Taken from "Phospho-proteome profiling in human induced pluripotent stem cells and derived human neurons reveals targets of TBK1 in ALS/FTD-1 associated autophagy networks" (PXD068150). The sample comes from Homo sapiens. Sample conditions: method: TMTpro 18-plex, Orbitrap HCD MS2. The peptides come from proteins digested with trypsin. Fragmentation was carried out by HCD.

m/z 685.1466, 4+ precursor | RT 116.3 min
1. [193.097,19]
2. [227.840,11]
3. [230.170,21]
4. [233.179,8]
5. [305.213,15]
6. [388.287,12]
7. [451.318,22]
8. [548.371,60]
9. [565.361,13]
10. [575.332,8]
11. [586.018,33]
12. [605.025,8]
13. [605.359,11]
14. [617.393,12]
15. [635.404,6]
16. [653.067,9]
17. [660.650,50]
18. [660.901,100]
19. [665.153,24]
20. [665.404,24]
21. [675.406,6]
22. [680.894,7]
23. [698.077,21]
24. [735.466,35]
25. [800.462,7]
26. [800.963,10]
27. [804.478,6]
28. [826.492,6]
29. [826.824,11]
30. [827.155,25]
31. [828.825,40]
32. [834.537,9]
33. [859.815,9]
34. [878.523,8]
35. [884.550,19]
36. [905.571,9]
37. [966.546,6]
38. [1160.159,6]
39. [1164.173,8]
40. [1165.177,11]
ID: [TMTpro]-K[TMTpro]VNEEK[TMTpro]DGPIS[Phospho]PK[TMTpro] (highly likely)
PTMs: a TMTpro tag on the N-terminus, a TMTpro tag on K1, a TMTpro tag on K6, phosphorylation on S11 and a TMTpro tag on K13 | Molecular formula: C94[13C]28H206N21[15N]8O37P | Backbone bonds with an ion: 4 of 12 | Protein: PH-interacting protein (PHIP, Q8WWQ0) | Residues the ladder does not order: K1-D7, P9-S11
Annotated peaks: 660.901: precursor-H3PO4++++ iso1; 548.371: y2; 660.650: precursor-H3PO4++++; 586.018: b7+++; 451.318: y1; 884.550: y6-H3PO4; 305.213: cleaved tag; 617.393: y3-H3PO4; 605.359: int. K[TMTpro]DG; 878.523: b7++; 605.025: b8+++; 680.894: precursor-NH3++++